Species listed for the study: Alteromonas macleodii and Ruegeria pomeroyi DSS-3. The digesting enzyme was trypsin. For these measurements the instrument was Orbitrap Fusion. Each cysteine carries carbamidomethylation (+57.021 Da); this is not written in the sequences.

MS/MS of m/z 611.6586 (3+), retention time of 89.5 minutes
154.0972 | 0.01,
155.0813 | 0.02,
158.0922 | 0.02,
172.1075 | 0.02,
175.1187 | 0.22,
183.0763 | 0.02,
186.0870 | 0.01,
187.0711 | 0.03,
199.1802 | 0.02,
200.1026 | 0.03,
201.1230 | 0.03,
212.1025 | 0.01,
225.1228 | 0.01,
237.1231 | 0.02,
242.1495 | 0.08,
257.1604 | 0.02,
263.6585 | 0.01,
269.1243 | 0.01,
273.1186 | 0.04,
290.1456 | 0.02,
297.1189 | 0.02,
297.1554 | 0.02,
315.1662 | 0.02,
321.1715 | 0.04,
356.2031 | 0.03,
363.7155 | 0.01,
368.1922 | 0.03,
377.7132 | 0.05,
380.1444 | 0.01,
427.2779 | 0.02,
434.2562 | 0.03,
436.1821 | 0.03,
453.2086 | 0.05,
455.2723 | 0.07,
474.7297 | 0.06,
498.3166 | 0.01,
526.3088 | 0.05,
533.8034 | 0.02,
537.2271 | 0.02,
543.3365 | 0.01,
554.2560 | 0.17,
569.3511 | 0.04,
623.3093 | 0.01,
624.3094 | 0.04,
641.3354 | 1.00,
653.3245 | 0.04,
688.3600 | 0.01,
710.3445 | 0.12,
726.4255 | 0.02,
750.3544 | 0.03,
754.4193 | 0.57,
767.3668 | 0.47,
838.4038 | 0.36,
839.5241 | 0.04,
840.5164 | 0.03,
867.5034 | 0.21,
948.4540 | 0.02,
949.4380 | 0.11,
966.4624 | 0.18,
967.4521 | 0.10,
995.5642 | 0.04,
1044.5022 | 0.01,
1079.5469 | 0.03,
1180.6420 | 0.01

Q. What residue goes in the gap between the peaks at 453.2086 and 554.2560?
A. Subtraction gives 101.0474, which matches the residue mass of threonine (T) (101.0477).

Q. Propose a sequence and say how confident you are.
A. RAGAVADILQAGGVTYDR (very strong, 99%)

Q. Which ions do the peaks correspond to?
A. 175.1187 [y1 +R]; 290.1456 [y2 +D]; 453.2086 [y3 +Y]; 554.2560 [y4 +T]; 653.3245 [y5 +V]; 710.3445 [y6 +G]; 767.3668 [y7 +G]; 838.4038 [y8 +A]; 966.4624 [y9 +Q]; 1079.5469 [y10 +L]; 356.2031 [b4]; 455.2723 [b5 +V]; 526.3088 [b6 +A]; 263.6585 [b6++]; 641.3354 [b7 +D]; 321.1715 [b7++]; 754.4193 [b8 +I]; 377.7132 [b8++]; 867.5034 [b9 +L]; 434.2562 [b9++]; 995.5642 [b10 +Q]; 533.8034 [b11++ +A]; 1180.6420 [b13 +GG]; 158.0922 [y1-NH3]; 273.1186 [y2-NH3]; 436.1821 [y3-NH3]; 537.2271 [y4-NH3]; 948.4540 [y9-H2O]; 949.4380 [y9-NH3]; 474.7297 [y9-H2O++]; 624.3094 [b7-NH3]; 427.2779 [a5]; 498.3166 [a6]; 726.4255 [a8]; 172.1075 [int QA-CO]; 186.0870 [int AGG]; 187.0711 [int AD]; 200.1026 [int QA]; 201.1230 [int VT]; 242.1495 [int LQ]; 315.1662 [int GGVT]; 380.1444 [int TYD]

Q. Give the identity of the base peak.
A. m/z 641.3354 is due to b7, that is, the first 7 residues (RAGAVAD), charge 1+.